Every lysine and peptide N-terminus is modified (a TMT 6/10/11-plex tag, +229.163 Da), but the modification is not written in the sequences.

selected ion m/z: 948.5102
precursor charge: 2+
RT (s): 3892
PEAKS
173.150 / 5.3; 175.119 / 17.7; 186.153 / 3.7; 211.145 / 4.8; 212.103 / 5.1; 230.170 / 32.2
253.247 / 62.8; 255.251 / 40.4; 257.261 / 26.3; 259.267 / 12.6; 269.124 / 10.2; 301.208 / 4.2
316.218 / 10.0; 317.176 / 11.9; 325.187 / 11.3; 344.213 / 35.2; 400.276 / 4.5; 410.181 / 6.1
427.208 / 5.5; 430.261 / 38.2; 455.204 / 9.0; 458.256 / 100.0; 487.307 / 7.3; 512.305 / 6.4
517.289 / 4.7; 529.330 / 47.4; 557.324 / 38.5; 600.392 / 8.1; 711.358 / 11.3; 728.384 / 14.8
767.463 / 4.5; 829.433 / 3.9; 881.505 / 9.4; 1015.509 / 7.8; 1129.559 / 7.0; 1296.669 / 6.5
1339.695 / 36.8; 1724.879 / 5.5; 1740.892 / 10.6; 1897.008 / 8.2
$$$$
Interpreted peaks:
y1 +R: 175.12
y4 +GWV: 517.29
y6 +PN: 728.38
y7 +T: 829.43
y8 +W: 1015.51
y9 +N: 1129.56
y11 +PL: 1339.70
b1 +N: 344.21
b2 +N: 458.26
b3 +V: 557.32
b5 +PL: 767.46
b6 +N: 881.51
y6-NH3: 711.36
a1: 316.22
a2: 430.26
a3: 529.33
internal PL: 211.15
internal PN: 212.10
internal PNG: 269.12
internal PLN: 325.19
internal PNGW: 455.20
whole tag: 230.17
Proposed peptides:
* NNVPLNWTPNGWVR (confidence 99%)
PTMs: only the fixed ones
Molecular formula: C84[13C]4H131N24[15N]O22
Precursor mass error: +2.8 ppm
Explained intensity: 66%
From protein: CBM20 domain-containing protein (KIW84_066600, A0A9D4WIK2)
Protein's organism: Pisum sativum
Order not shown by the fragments: P4-L5, P9-N10, G11-V13

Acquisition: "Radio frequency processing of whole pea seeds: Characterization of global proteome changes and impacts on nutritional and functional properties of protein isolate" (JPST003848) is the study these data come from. The sample analysed here came from Lathyrus oleraceus subsp. oleraceus. Experimental condition: material: seed protein isolate. Enzyme used for proteolysis: trypsin. These spectra were measured on Q Exactive.